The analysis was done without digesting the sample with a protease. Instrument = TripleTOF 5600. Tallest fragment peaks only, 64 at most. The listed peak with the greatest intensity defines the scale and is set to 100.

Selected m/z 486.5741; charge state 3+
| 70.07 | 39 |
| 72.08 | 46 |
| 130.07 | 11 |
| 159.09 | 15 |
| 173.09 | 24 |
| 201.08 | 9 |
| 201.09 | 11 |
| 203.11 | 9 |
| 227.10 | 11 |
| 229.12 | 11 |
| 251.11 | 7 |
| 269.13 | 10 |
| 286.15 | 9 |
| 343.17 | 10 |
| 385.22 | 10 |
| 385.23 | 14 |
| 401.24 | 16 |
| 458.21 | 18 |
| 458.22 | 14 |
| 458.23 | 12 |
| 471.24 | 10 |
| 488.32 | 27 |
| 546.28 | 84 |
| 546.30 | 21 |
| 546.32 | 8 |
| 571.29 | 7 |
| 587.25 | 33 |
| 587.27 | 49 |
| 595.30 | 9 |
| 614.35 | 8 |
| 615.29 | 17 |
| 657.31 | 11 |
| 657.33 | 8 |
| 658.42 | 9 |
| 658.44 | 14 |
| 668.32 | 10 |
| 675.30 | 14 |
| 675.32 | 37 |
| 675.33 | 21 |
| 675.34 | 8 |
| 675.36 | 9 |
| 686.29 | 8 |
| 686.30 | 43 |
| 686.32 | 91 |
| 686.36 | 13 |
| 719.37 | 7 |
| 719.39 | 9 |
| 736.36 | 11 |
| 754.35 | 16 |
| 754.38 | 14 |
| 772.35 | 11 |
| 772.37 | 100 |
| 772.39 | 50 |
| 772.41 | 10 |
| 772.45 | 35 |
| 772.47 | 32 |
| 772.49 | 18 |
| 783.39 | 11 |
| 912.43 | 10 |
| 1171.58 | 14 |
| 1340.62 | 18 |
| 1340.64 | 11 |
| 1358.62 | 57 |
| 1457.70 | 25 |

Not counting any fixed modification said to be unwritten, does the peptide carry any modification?
No reportable modification.

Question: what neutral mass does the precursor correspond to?
Result 1456.700 Da; calc: (m/z − 1.00728) × 3.

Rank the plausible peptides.
VERWDPEGRQW
Assignment confidence: 99%

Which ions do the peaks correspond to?
y6	772.37
b5	686.32
y4	546.28
y10	1358.62
y5	675.32
ERWD internal	587.25
y10-H2O	1340.62
y9 2+	615.29
y6-H2O	754.35
W immonium	159.09
b2	229.12
y5-H2O	657.31
b5-H2O	668.32
b3	385.22
b7	912.43
EGR internal	343.17
b4 2+	286.15
b4	571.29

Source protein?
Kelch-like protein 4 (KLHL4, Q9C0H6), residues 540 to 550.

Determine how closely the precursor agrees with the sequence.
The error is +10.8 ppm relative to the theoretical m/z of 486.5689.

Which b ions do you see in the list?
b2, b3, b4, b5 and b7.